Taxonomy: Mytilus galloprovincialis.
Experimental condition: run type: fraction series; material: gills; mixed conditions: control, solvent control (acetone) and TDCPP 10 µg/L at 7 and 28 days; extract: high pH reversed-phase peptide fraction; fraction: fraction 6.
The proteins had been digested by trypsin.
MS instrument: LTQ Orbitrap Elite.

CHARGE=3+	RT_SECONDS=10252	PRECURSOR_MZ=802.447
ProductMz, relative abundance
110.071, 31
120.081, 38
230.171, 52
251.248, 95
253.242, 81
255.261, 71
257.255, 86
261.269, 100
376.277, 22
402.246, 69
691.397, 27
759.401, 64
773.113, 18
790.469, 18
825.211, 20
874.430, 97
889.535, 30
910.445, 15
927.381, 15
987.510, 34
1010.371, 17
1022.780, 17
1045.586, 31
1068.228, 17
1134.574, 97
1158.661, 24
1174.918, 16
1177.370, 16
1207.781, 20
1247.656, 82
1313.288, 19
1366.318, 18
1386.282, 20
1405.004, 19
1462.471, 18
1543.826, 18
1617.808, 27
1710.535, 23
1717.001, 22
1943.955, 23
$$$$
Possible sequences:
1. [TMT6plex]-K[TMT6plex]NSPC[Carbamidomethyl]ILFIDEIDAVGR (99%)
Formula: C101[13C]8H179N25[15N]2O31S; Monoisotopic mass: 2404.3190 Da; Share of listed intensity explained: 40%; Backbone bonds with an ion: 8 of 16; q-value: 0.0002; Protein: AFG3 family protein (MGAL_10B040840, A0A8B6DJM9); Protein positions: 380-396; Stretches of unproven order: K1-S3, P4-C5, E11-D13, A14-R17
Explained peaks: 120.081 (Imm-F); 230.171 (whole tag); 402.246 (y4); 759.401 (y7); 874.430 (y8); 987.510 (y9); 1045.586 (b5); 1134.574 (y10); 1158.661 (b6); 1247.656 (y11); 1617.808 (y14)